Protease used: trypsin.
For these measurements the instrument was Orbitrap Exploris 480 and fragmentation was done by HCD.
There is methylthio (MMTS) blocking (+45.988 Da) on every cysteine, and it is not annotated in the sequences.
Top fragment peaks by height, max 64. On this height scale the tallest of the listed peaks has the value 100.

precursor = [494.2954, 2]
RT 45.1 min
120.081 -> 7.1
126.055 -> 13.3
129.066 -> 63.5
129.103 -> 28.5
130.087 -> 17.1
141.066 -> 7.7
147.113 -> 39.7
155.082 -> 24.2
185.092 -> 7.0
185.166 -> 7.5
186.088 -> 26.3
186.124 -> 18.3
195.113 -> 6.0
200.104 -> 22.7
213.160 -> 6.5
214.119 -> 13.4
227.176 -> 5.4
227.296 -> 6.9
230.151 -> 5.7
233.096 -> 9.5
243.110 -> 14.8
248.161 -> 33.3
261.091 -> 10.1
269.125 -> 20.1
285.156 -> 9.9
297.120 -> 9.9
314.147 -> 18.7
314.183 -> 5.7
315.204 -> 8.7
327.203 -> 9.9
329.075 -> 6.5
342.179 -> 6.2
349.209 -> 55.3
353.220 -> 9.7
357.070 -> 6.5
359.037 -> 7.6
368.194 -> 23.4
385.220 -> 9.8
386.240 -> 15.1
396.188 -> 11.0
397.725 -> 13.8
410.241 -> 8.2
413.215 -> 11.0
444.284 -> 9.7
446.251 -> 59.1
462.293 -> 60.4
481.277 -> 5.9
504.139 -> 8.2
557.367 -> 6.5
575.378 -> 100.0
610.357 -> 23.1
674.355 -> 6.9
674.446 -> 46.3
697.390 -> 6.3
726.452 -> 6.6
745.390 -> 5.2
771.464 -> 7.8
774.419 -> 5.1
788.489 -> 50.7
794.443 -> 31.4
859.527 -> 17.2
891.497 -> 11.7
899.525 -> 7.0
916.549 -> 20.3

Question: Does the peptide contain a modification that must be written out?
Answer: None to report.

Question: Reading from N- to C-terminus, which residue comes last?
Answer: K, that is, lysine.

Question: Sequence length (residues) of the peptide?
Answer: 10 residues long.

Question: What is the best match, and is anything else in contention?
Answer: AGANVILTTK
Posterior probability: 99%

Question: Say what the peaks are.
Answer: 575.378 -> y5 | 129.066 -> b2 | 462.293 -> y4 | 349.209 -> y3 | 788.489 -> y7 | 674.446 -> y6 | 147.113 -> y1 | 248.161 -> y2 | 129.103 -> y1-H2O | 186.088 -> int(AN) | 200.104 -> b3 | 916.549 -> y9 | 314.147 -> b4 | 186.124 -> int(NV-CO) | 859.527 -> y8 | 130.087 -> y1-NH3 | 243.110 -> int(GAN) | 214.119 -> int(NV) | 396.188 -> b5-NH3 | 413.215 -> b5 | 327.203 -> int(NVI) | 297.120 -> b4-NH3 | 285.156 -> int(ANV) | 385.220 -> a5 | 444.284 -> y4-H2O | 771.464 -> y7-NH3 | 185.166 -> int(VI-CO) | 899.525 -> y9-NH3 | 213.160 -> int(VI) | 557.367 -> y5-H2O | 342.179 -> int(GANV) | 230.151 -> y2-H2O | 227.176 -> int(IL)

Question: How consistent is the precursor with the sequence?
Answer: m/z (calc) = 494.2953; error = +0.2 ppm.

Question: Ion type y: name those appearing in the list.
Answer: y1, y2, y3, y4, y5, y6, y7, y8 and y9.

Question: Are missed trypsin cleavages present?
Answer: No site was missed.

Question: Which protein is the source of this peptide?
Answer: T-complex protein 1 subunit alpha (CCT1, P28769), residues 284 to 293; the same sequence is also encoded elsewhere (other genes: 1).